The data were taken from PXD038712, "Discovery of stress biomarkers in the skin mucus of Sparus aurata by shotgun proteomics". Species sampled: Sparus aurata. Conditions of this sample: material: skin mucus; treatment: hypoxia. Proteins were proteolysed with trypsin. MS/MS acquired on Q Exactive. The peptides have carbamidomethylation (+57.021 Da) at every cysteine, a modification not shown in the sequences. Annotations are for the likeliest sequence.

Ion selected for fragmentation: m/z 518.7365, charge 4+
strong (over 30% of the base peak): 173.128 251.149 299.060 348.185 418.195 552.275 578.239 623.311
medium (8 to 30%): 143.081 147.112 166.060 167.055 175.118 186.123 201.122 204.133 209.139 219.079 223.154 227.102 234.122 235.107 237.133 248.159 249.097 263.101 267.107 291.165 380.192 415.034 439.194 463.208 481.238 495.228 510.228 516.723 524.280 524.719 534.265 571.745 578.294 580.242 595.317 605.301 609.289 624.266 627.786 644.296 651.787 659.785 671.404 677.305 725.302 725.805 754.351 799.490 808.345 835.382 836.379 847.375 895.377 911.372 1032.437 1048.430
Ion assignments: y(1) +K (147.112), y(2) +G (204.133), y(3) +S (291.165), y(4) +G (348.185), y(5) +D (463.208), y(6) +D (578.239), y(7) +V (677.305), y(9) +SM[Oxidation] (911.372), y(10) +H (1048.430), y(10) 2+ (524.719), y(12) 2+ +AQ (624.266), y(13) 2+ +A (659.785), y(14) 2+ +M (725.302), b(2) +LH (251.149), b(3) +E (380.192), b(4) +T (481.238), b(5) +A (552.275), b(6) +A (623.311), b(7) +M (754.351), y(2)-H2O (186.123), y(9)-CH4SO (847.375), y(13)-CH4SO 2+ (627.786), b(5)-H2O (534.265), b(6)-H2O (605.301), a(2) (223.154), a(5) (524.280), a(6) (595.317), internal AA (143.081), internal HE-H2O (249.097), internal HE (267.107), internal HETA (439.194), y(14) 2+ isotope (725.805)
Candidate: LHETAAMAAQHSM[Oxidation]VDDGSGK, probability 95%
Formula: C83H134N26O32S2 | Calculated mass: 2070.9099 Da | Precursor mass error: +3.4 ppm | Explained intensity: 56% | Backbone bonds with an ion: 16 of 19 | Protein match: Scinderin like a (scinla, A0A671V506) | Neutral mass: 2070.917 Da | Residues whose order the peaks leave open: L1-H2, A9-Q10, S12-M13